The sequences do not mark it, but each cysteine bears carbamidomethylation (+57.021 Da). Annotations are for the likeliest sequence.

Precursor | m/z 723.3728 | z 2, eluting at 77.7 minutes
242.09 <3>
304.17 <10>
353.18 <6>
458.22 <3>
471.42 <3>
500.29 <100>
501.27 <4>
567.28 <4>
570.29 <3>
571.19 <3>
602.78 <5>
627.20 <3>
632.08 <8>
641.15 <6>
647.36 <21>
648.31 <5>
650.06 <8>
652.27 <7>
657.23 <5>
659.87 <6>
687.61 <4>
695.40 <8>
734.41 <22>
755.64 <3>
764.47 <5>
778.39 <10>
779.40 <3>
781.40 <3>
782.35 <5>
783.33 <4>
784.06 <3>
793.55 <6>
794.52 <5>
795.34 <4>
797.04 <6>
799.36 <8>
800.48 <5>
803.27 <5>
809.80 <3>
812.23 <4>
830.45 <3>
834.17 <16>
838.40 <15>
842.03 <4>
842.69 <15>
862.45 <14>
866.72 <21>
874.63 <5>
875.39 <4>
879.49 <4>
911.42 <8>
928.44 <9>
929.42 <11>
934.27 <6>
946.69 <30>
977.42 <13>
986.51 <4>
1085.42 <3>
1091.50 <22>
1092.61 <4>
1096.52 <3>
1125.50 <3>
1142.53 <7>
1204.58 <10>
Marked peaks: 304.17 [y2]; 500.29 [y4]; 647.36 [y5]; 734.41 [y6]; 862.45 [y7]; 977.42 [y8]; 1091.50 [y9]; 1204.58 [y10]; 602.78 [y10(2+)]; 242.09 [b3]; 799.36 [b8]; 946.69 [b9]; 1142.53 [b11]; 567.28 [b6-NH3]; 695.40 [b7-NH3]; 781.40 [b8-H2O]; 782.35 [b8-NH3]; 928.44 [b9-H2O]; 929.42 [b9-NH3]; 1125.50 [b11-NH3]; 501.27 [y4+i]; 648.31 [y5+i]; 800.48 [b8+i]; 1092.61 [y9+i]
Likeliest peptide: AAVLNDQSFPVRE (99%)
Modifications: none
Calculated mass: 1444.7310 Da
Mass error: +0.0 ppm
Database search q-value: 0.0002
From protein: Transcription initiation factor TFIID subunit 14 (tfg3, O94436)
Taxon: Schizosaccharomyces pombe
Stretches of unproven order: A1-V3, P10-V11, R12-E13

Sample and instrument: organism=Schizosaccharomyces pombe OY26. Experimental condition: strain: oy26; material: whole cell lysate; extract: in-gel digest with GluC. Digestion enzyme: Glu-C. The instrument in this experiment was LTQ Orbitrap Elite; ions were fragmented by CID. Expect fragment mass errors of up to 0.5 m/z.